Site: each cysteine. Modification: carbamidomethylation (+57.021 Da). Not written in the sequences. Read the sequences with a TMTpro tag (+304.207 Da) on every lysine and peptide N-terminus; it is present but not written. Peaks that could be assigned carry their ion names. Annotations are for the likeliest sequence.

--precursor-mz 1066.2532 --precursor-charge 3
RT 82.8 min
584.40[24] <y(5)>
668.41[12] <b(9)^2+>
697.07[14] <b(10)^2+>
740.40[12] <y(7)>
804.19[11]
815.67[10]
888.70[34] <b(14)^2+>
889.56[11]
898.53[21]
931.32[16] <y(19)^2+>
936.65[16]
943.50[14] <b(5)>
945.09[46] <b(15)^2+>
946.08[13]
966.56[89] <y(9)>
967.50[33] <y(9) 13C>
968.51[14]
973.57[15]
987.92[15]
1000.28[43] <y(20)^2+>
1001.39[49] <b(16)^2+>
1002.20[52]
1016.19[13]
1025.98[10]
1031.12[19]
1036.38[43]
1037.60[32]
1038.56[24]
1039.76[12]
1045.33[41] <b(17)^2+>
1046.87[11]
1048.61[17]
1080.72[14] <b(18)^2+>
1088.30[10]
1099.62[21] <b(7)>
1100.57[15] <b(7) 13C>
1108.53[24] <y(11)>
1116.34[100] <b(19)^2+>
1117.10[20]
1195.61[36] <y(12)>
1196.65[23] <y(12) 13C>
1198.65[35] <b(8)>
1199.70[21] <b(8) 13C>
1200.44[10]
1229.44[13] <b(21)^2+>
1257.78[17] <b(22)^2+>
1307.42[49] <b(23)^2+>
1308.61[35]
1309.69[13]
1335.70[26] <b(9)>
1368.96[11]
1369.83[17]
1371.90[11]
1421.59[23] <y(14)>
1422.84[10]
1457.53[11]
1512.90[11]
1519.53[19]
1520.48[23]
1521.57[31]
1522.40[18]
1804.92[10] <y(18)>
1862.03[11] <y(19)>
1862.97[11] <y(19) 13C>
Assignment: NLTYFGVVHGPSAQLLSAAPEGVPLAQR - firm, 99%
Chemical formula: C139[13C]7H231N37[15N]2O41; Monoisotopic mass: 3195.7365 Da; Precursor mass error: +0.4 ppm; Matched intensity: 59%; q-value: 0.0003; Organism: Homo sapiens; Neutral mass: 3195.738 Da; Residues the ladder does not order: N1-F5, G6-V7, P11-Q14, P20-E21, P24-R28

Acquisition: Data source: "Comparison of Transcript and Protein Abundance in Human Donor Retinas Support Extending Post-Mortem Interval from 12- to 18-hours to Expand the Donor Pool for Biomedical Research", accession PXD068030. The material is from Homo sapiens. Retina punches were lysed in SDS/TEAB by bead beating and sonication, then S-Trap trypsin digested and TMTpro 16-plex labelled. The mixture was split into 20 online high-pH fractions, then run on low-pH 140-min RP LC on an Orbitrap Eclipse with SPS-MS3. Sample details: material: retina (macular punch inferior to fovea); mixed in multiplex: post-mortem interval 12 h and 18 h, 7 donors; fraction: high pH fraction 32% acetonitrile. Protease used: trypsin. MS2 spectra: CID, acquired on Orbitrap Eclipse. Fragment tolerance: 0.5 m/z.